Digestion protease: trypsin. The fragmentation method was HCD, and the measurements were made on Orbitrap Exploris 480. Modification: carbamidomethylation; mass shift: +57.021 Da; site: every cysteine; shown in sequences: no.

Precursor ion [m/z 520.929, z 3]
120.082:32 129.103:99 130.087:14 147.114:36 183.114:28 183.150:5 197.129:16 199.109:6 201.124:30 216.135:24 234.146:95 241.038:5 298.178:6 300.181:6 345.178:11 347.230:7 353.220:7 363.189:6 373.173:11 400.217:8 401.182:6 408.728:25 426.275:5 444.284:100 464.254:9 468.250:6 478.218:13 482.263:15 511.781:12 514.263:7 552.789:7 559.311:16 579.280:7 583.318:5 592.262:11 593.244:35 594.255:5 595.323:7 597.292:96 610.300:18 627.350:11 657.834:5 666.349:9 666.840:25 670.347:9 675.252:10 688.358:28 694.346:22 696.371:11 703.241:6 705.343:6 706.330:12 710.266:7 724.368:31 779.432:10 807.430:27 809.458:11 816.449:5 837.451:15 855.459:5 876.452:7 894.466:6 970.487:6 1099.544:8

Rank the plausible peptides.
1. EVIDREIIN[Deamidated]DESK (99%)

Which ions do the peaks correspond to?
129.103: y(1)-H2O
130.087: y(1)-NH3
147.114: y(1)
201.124: a(2)
216.135: y(2)-H2O
234.146: y(2)
345.178: y(3)-H2O
363.189: y(3)
401.182: internal DRE
478.218: y(4)
514.263: internal IDRE
552.789: y(9)²⁺
593.244: y(5)
595.323: b(5)-H2O
610.300: y(10)²⁺
657.834: y(11)-H2O²⁺
666.840: y(11)²⁺
706.330: y(6)
724.368: b(6)-H2O
837.451: b(7)-H2O
855.459: b(7)

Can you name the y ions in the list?
y1, y2, y3, y4, y5, y6, y9, y10 and y11.

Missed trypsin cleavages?
The count is 1, after R5.

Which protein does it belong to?
Protein PRRC2C-like (LOC113493000, A0A7E5VE28), residues 811 to 823.